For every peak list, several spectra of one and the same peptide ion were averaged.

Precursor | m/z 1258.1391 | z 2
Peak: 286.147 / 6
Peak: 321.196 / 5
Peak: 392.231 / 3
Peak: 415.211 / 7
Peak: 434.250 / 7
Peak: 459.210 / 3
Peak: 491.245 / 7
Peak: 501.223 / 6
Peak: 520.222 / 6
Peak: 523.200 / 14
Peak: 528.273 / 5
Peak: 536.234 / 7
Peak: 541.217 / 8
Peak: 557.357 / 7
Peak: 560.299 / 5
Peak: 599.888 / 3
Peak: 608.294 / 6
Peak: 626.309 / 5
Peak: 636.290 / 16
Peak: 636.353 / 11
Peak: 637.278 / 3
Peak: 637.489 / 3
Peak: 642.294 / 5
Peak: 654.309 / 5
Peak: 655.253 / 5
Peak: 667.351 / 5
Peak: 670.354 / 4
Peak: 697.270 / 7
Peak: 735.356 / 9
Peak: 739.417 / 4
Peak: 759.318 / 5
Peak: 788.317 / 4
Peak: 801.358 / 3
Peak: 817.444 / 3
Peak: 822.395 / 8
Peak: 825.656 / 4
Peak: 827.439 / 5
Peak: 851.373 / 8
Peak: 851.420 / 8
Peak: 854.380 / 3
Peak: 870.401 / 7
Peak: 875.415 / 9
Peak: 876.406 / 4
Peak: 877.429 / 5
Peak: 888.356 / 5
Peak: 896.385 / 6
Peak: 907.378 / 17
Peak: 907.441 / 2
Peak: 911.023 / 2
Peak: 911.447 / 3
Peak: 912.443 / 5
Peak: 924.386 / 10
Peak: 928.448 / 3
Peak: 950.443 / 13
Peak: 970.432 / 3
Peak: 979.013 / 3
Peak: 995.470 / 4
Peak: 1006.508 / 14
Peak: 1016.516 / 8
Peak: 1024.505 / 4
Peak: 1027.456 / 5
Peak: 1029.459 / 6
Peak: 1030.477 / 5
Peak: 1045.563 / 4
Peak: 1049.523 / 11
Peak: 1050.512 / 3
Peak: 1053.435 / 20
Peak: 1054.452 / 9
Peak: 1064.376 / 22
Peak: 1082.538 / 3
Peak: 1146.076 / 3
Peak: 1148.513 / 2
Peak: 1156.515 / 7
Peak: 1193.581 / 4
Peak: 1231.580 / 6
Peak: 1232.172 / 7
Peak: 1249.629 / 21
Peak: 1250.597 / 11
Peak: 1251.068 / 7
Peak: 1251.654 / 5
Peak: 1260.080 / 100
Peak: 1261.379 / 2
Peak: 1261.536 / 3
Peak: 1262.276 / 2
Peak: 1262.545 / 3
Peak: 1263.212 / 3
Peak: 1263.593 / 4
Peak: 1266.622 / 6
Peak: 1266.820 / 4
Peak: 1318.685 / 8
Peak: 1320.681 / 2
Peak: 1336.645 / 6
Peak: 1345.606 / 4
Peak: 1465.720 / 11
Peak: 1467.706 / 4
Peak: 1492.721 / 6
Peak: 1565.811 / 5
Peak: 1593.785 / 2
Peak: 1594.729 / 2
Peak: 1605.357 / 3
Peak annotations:
- y(5), 491.245
- b(5)-H2O, 523.200
- b(5), 541.217
- a(6), 626.309
- b(6)-H2O, 636.290
- b(6)-NH3, 637.278
- b(6), 654.309
- b(7)-H2O, 735.356
- b(8)-H2O, 822.395
- y(8), 851.373
- b(9), 911.447
- y(9), 950.443
- y(20)-H2O²⁺, 979.013
- b(10)-H2O, 1006.508
- y(21)²⁺, 1016.516
- b(10), 1024.505
- y(10), 1049.523
- y(10) iso1, 1050.512
- y(24)²⁺, 1193.581
- y(12)-H2O, 1231.580
- y(12), 1249.629
- b(13), 1266.622
- y(13), 1320.681
- b(14)-NH3, 1336.645
- b(16), 1565.811
Leading candidate: EPQEGIVSAIGNASLVVC[Carbamidomethyl]SIGASEK (near certain, 99%)
Mods: carbamidomethylation on C18; Elemental formula: C106H179N29O39S; Intensity explained: 27%; Bond coverage: 12 of 24

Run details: Derived from Zea mays. Fragmentation | CID.